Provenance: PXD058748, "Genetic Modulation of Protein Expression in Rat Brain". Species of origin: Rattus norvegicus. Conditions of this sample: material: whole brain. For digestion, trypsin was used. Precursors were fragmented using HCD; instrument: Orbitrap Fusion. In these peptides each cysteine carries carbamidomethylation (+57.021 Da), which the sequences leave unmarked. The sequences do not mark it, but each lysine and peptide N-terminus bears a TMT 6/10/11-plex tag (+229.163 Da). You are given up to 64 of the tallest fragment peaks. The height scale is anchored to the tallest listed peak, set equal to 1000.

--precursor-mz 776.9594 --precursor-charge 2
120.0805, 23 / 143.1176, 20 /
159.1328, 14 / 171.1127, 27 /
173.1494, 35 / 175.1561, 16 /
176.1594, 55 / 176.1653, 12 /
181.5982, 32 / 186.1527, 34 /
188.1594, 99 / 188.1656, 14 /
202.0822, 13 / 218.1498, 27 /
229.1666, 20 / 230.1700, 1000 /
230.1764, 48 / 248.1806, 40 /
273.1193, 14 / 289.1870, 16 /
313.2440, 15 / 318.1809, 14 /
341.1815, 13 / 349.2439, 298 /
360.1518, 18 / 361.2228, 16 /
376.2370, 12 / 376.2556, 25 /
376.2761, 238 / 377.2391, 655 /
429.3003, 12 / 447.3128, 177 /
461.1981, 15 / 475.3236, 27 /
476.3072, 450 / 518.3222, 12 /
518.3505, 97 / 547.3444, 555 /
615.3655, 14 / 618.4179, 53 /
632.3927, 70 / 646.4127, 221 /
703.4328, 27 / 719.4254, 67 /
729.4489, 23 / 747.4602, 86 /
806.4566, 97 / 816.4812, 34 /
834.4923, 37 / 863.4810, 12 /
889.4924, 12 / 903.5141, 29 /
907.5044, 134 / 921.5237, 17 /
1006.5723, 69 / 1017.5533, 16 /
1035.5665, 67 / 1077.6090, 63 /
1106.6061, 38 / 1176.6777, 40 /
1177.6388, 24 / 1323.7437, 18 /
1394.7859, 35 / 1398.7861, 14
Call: FVAVTSSNAAK
How sure: almost certain, 99%
Not ruled out: none
Monoisotopic mass: 1551.9026 Da
Precursor error: +1.0 ppm
Bonds covered: 10 of 10
Organism: Rattus norvegicus
Precursor neutral mass: 1551.904 Da
Stretches of unproven order: none
Annotation:
m/z 120.0805: imm. F
m/z 143.1176: int. VA-CO
m/z 171.1127: int. VA
m/z 202.0822: int. SN
m/z 230.1700: whole tag
m/z 273.1193: int. SNA
m/z 349.2439: a1+
m/z 360.1518: int. SSNA
m/z 376.2761: y1+
m/z 377.2391: b1+
m/z 429.3003: y2-H2O+
m/z 447.3128: y2+
m/z 476.3072: b2+
m/z 518.3505: y3+
m/z 547.3444: b3+
m/z 615.3655: y4-NH3+
m/z 618.4179: a4+
m/z 632.3927: y4+
m/z 646.4127: b4+
m/z 719.4254: y5+
m/z 729.4489: b5-H2O+
m/z 747.4602: b5+
m/z 806.4566: y6+
m/z 816.4812: b6-H2O+
m/z 834.4923: b6+
m/z 889.4924: y7-H2O+
m/z 903.5141: b7-H2O+
m/z 907.5044: y7+
m/z 921.5237: b7+
m/z 1006.5723: y8+
m/z 1017.5533: b8-H2O+
m/z 1035.5665: b8+
m/z 1077.6090: y9+
m/z 1106.6061: b9+
m/z 1176.6777: y10+
m/z 1177.6388: b10+